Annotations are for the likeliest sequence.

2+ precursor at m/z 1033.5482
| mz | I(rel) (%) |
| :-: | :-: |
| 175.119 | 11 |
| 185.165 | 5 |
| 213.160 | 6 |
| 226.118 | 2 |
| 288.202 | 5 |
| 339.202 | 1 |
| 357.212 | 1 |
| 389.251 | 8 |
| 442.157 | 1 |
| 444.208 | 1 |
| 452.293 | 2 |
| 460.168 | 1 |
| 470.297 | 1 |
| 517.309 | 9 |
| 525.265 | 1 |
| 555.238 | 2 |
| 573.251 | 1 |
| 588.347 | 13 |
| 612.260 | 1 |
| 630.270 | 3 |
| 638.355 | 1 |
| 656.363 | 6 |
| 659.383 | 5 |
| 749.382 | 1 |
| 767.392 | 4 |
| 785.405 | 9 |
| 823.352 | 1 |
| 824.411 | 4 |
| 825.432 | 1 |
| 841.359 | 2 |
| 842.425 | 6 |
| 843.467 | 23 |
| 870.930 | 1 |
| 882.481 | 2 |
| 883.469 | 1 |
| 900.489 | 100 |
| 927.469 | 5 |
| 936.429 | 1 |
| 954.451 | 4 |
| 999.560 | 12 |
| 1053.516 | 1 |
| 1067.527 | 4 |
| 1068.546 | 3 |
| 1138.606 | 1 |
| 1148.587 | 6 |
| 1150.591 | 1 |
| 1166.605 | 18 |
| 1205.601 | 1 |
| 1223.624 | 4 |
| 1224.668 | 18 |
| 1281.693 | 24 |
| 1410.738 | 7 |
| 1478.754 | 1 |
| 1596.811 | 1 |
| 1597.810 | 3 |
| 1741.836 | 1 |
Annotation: 175.119 -> y1 +R; 288.202 -> y2 +L; 389.251 -> y3 +T; 517.309 -> y4 +Q; 588.347 -> y5 +A; 659.383 -> y6 +A; 843.467 -> y8 +PS; 900.489 -> y9 +G; 999.560 -> y10 +V; 1224.668 -> y12 +PQ; 1281.693 -> y13 +G; 1410.738 -> y14 +E; 1596.811 -> y16 +GE; 870.930 -> y18^2 +GS; 927.469 -> y19^2 +L; 213.160 -> b2 +VI; 470.297 -> b5 +LGS; 656.363 -> b7 +GE; 785.405 -> b8 +E; 842.425 -> b9 +G; 1067.527 -> b11 +PQ; 1166.605 -> b12 +V; 1223.624 -> b13 +G; 1478.754 -> b16 +PSA; 882.481 -> y9-H2O; 883.469 -> y9-NH3; 638.355 -> b7-H2O; 767.392 -> b8-H2O; 824.411 -> b9-H2O; 1148.587 -> b12-H2O; 185.165 -> a2; 1138.606 -> a12; 226.118 -> int. PQ
Best candidate: VILGSGEEGPQVGPSAAQTLR
Est. probability: 99%
Mods: none
Chemical formula: C88H148N26O31
Intensity explained: 90%

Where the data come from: Source organism: Homo sapiens. Precursor fragmentation: HCD.